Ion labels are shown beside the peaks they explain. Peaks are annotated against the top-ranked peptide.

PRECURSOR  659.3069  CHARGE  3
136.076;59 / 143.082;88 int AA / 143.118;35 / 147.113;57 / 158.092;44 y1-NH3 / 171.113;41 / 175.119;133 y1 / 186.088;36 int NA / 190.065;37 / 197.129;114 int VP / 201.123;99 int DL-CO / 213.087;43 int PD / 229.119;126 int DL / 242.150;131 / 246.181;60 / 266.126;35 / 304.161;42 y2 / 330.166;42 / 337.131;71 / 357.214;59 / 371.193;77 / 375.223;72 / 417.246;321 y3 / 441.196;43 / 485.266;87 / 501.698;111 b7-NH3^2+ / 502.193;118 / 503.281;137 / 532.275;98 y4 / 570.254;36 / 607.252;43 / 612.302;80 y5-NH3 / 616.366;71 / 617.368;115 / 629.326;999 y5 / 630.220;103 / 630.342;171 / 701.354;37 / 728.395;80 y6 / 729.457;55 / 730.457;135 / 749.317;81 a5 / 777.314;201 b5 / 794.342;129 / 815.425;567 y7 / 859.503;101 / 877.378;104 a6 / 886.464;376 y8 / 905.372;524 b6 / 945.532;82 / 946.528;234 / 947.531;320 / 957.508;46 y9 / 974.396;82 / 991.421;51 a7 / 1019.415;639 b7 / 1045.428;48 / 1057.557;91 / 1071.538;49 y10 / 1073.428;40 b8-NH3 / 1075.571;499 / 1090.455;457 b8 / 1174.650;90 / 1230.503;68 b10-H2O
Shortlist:
1. C(cam)FH(cam)QFQNAASVPDLER (35%)
2. (cam)-C(cam)FHQFQNAASVPDLER (35%)
Observed mass: 1974.899 Da

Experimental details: The sample analysed here came from Verticillium dahliae JR2. Sample details: strain: JR2; material: mycelium; medium: simulated xylem medium; time: 2 days; extract: GFP pull-down eluate. Protein cleavage by trypsin. Run on Q Exactive HF. Charge deconvolution was applied to those fragments whose charge was readable.